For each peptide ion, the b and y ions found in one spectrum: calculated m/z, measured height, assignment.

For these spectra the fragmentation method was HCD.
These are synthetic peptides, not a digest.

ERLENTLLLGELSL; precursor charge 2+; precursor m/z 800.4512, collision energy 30
969.536 : 999 b8
1268.684 : 819 b11
1082.620 : 649 b9
219.134 : 529 y2
856.452 : 509 b7
485.272 : 290 b8++
1381.769 : 200 b12
1139.642 : 190 b10
570.325 : 180 b10++
541.814 : 160 b9++
428.730 : 150 b7++
332.218 : 140 y3
743.368 : 120 b6
634.846 : 100 b11++
132.102 : 80 y1
631.366 : 70 y6
518.282 : 60 y5
528.278 : 50 b4
642.321 : 50 b5
461.261 : 40 y4
286.151 : 30 b2
734.904 : 30 b13++

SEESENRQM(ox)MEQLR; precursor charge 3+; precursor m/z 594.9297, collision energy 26
783.854 : 999 y12++
719.332 : 480 y11++
217.082 : 320 b2
611.295 : 120 y9++
675.816 : 110 y10++
346.124 : 50 b3
848.375 : 40 y13++
545.304 : 30 y4
416.262 : 20 y3
554.273 : 20 y8++
823.380 : 20 y6
175.119 : 10 y1
433.157 : 10 b4
951.439 : 10 y7

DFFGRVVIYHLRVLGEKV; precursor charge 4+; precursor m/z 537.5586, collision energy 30
629.044 : 999 y16+++
580.021 : 180 y15+++
607.356 : 120 y10++
663.898 : 110 y11++
263.103 : 90 b2
411.219 : 90 b7++
118.086 : 80 y1
525.825 : 80 y9++
678.067 : 50 y17+++
821.430 : 40 b7
246.181 : 30 y2
722.362 : 30 b6
361.685 : 20 b6++
442.935 : 20 y11+++
713.432 : 20 y12++
934.515 : 20 b8
951.523 : 20 b16++
350.885 : 10 y9+++
405.240 : 10 y10+++
457.295 : 10 y8++
858.491 : 10 b14++

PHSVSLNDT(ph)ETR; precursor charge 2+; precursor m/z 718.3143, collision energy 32
235.119 : 999 b2
1201.510 : 320 y10
276.167 : 150 y2
1015.409 : 140 y8
175.119 : 90 y1
322.151 : 90 b3
405.209 : 80 y3
1114.478 : 80 y9
815.293 : 50 y6

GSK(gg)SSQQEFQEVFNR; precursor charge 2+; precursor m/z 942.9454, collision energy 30
436.230 : 999 y3
1068.511 : 919 y8
939.468 : 869 y7
1498.692 : 849 y12
1196.569 : 799 y9
1411.660 : 669 y11
535.299 : 589 y4
664.341 : 569 y5
792.400 : 559 y6
387.199 : 529 b3
1324.628 : 330 y10
289.162 : 320 y2
474.231 : 260 b4
870.919 : 260 y13++
175.119 : 220 y1
689.321 : 180 b6
817.380 : 160 b7
946.422 : 150 b8
914.435 : 130 y14++
561.263 : 110 b5
1093.491 : 100 b9
1449.661 : 100 b12
1221.549 : 80 b10
1350.592 : 70 b11
706.334 : 40 y11++
1596.729 : 30 b13

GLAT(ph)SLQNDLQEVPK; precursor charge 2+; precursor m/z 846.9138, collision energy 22
244.166 : 999 y2
1449.662 : 450 b13
1070.548 : 380 y9
828.446 : 250 y7
942.489 : 240 y8
1183.632 : 160 y10
343.234 : 150 y3
472.277 : 110 y4
600.335 : 90 y5
1350.594 : 90 b12
761.861 : 80 y13++
1270.664 : 80 y11
1093.493 : 60 b10
423.164 : 50 b4
818.403 : 50 y14++
1221.551 : 50 b11
623.280 : 40 b6
980.408 : 40 b9